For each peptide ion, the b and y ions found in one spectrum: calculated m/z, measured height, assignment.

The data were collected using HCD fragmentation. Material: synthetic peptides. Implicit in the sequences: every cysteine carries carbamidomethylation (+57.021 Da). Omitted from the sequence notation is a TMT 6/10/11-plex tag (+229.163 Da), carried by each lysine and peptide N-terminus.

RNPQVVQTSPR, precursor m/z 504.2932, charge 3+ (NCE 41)
picco 175.119: 65 y1
picco 193.639: 42 b1^2
picco 250.661: 47 b2^2
picco 272.172: 39 y2
picco 299.187: 39 b3^2
picco 359.204: 23 y3
picco 363.216: 97 b4^2
picco 386.271: 17 b1
picco 412.751: 73 b5^2
picco 460.251: 62 y4
picco 462.285: 59 b6^2
picco 500.314: 12 b2
picco 526.314: 82 b7^2
picco 576.838: 24 b8^2
picco 588.310: 83 y5
picco 597.367: 29 b3
picco 620.354: 9 b9^2
picco 687.378: 100 y6
picco 725.426: 27 b4
picco 786.447: 53 y7
picco 824.494: 12 b5
picco 914.505: 9 y8
picco 923.562: 12 b6
picco 1011.558: 42 y9
picco 1125.601: 8 y10

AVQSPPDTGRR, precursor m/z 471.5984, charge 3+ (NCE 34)
picco 175.119: 23 y1
picco 245.148: 100 y4^2
picco 301.207: 8 b1
picco 302.662: 2 y5^2
picco 351.188: 8 y6^2
picco 388.242: 2 y3
picco 399.714: 45 y7^2
picco 400.276: 25 b2
picco 443.230: 10 y8^2
picco 489.289: 12 y4
picco 507.260: 3 y9^2
picco 528.334: 40 b3
picco 556.794: 5 y10^2
picco 604.316: 7 y5
picco 615.366: 57 b4
picco 619.838: 10 b10^2
picco 701.369: 22 y6
picco 798.422: 5 y7
picco 924.499: 22 b7

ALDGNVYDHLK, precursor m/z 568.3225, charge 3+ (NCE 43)
picco 301.207: 25 b1
picco 313.713: 14 y3^2
picco 371.226: 4 y4^2
picco 376.276: 98 y1
picco 414.291: 17 b2
picco 489.360: 69 y2
picco 529.318: 47 b3
picco 586.340: 37 b4
picco 607.804: 2 b9^2
picco 626.419: 27 y3
picco 700.383: 100 b5
picco 741.446: 14 y4
picco 799.451: 18 b6
picco 904.509: 7 y5
picco 962.514: 5 b7
picco 1077.541: 13 b8

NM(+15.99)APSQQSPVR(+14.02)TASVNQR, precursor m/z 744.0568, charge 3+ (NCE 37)
picco 175.119: 72 y1
picco 303.178: 14 y2
picco 344.213: 56 b1
picco 417.220: 11 y3
picco 491.249: 25 b2
picco 516.289: 9 y4
picco 562.286: 61 b3
picco 571.325: 20 y10^2
picco 603.321: 19 y5
picco 614.841: 7 y11^2
picco 674.358: 40 y6
picco 678.871: 6 y12^2
picco 742.900: 21 y13^2
picco 746.370: 18 b5
picco 775.406: 62 y7
picco 778.906: 3 b12^2
picco 786.416: 10 y14^2
picco 814.425: 13 b13^2
picco 834.942: 100 y15^2
picco 857.941: 16 b14^2
picco 870.461: 67 y16^2
picco 874.429: 14 b6
picco 907.475: 8 b15^2
picco 964.497: 11 b16^2
picco 1002.488: 4 b7
picco 1028.526: 9 b17^2
picco 1089.520: 7 b8